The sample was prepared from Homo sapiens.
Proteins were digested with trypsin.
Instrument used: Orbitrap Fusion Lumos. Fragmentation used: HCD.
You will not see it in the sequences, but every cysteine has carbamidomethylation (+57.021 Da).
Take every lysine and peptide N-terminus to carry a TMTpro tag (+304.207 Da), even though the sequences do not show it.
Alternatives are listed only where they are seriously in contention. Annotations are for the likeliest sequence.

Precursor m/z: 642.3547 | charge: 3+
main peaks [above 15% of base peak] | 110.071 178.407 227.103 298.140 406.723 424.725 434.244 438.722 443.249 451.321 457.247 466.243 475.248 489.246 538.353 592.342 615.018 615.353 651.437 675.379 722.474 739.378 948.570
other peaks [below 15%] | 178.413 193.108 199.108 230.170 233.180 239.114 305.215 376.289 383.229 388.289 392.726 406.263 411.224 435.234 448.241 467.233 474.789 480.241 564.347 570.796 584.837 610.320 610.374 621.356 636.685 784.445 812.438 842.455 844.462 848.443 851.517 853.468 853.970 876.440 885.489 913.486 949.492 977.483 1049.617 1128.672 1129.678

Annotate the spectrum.
y1 +K = 451.321; y2 +S = 538.353; y3 +L = 651.437; y4 +A = 722.474; y5 +E = 851.517; y6 +P = 948.570; y6++ = 474.789; y7 +T = 1049.617; b1 +T = 406.263; b2 +W = 592.342; b3 +M[Oxidation] = 739.378; b4 +H = 876.440; b4++ = 438.722; b5 +T = 977.483; b5++ = 489.246; y8-H2O++ = 584.837; b3-CH4SO = 675.379; b4-CH4SO = 812.438; b5-CH4SO = 913.486; b5-H2O++ = 480.241; a2 = 564.347; a4 = 848.443; a5 = 949.492; parent-NH3+++ = 636.685; internal TP = 199.108; internal PE = 227.103; internal HT = 239.114; internal PEA = 298.140; internal PEAL = 411.224; imm(H) = 110.071; whole tag = 305.215

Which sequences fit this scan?
TWM[Oxidation]HTPEALSK (high)

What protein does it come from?
PTB domain-containing engulfment adapter protein 1 (GULP1, Q9UBP9), residues 12 to 22.